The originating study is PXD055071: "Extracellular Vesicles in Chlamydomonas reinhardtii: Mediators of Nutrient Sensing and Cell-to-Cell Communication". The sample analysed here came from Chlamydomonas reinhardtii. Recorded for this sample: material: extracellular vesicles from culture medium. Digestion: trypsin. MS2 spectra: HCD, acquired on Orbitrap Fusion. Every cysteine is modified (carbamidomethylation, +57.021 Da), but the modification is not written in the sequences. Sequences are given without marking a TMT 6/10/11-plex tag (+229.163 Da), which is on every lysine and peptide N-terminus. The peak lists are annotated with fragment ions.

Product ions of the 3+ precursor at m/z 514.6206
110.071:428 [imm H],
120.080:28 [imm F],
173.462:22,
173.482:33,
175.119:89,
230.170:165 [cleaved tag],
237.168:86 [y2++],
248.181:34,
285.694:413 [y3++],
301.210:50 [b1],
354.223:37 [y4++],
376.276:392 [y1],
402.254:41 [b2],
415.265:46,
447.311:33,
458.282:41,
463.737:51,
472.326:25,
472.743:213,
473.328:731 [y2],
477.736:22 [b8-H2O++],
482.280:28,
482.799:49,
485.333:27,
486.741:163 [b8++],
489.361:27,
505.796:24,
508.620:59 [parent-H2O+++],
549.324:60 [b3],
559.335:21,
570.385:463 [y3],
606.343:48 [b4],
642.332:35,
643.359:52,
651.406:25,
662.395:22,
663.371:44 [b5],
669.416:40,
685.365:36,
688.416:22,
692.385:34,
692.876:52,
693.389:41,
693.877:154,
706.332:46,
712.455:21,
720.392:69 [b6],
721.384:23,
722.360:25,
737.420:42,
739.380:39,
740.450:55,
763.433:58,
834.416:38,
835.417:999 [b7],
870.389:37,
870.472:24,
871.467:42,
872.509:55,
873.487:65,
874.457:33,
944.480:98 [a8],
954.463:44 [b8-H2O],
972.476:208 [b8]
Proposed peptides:
1. ATFGGGDHPPK: 99%
Mods: only the fixed ones; Molecular formula: C64[13C]8H110N16[15N]2O19; Monoisotopic mass: 1540.8404 Da; Explained intensity: 71%; From protein: Glutathione S-transferase class-mu 26 kDa isozyme (P08515); Position in protein: 208-218; Residues whose order the peaks leave open: none